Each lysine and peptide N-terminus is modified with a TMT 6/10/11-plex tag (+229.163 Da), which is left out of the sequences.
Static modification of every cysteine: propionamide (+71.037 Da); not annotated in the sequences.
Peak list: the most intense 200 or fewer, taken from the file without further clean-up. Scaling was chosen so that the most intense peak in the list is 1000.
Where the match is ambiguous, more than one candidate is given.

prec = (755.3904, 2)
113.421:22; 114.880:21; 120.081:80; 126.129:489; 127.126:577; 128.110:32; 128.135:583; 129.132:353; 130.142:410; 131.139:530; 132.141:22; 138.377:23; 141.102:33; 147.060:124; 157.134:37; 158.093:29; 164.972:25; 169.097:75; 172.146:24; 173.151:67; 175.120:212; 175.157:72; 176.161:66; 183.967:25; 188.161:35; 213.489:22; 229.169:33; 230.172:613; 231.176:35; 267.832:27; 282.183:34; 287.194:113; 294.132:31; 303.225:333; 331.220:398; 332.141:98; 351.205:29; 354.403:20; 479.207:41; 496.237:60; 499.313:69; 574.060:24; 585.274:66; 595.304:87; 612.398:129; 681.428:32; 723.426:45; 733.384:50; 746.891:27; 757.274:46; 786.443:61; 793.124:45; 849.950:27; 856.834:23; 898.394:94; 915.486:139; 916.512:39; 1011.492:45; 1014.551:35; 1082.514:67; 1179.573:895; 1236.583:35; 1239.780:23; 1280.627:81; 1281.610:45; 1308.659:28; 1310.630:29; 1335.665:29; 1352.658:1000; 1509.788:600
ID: TPALCEVFCR
Match probability: 99%
Close rivals: none close
Error: -1.3 ppm
Share of listed intensity explained: 75%
Residues the ladder does not order: F8-C9
Fragment matches:
175.12 → y1
496.24 → y3
595.30 → y4
898.39 → y6
1011.49 → y7
1082.51 → y8
1179.57 → y9
331.22 → b1
499.31 → b3
612.40 → b4
786.44 → b5
915.49 → b6
1014.55 → b7
1335.67 → b9
158.09 → y1-NH3
332.14 → y2-NH3
479.21 → y3-NH3
303.23 → a1
746.89 → prec-NH3++
1509.79 → prec
141.10 → int PA-CO
169.10 → int PA
282.18 → int PAL
585.27 → int PALCE
120.08 → imm. F
230.17 → intact tag
126.13 → tag reporter
127.13 → tag reporter
128.14 → tag reporter
129.13 → tag reporter
130.14 → tag reporter
131.14 → tag reporter
132.14 → tag reporter isotope
231.18 → intact tag isotope

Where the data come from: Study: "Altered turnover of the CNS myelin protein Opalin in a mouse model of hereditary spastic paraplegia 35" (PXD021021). Sampled organism(s): Mus musculus. Experimental condition: material: brain myelin; mixed conditions: wild type and FA2H knockout at 6, 13 and 17 months. Digestion enzyme: trypsin. Tandem mass spectra were obtained on LTQ Orbitrap Velos. Peaks come from MaxQuant's processed lists, in which most multiply charged fragments are given as 1+.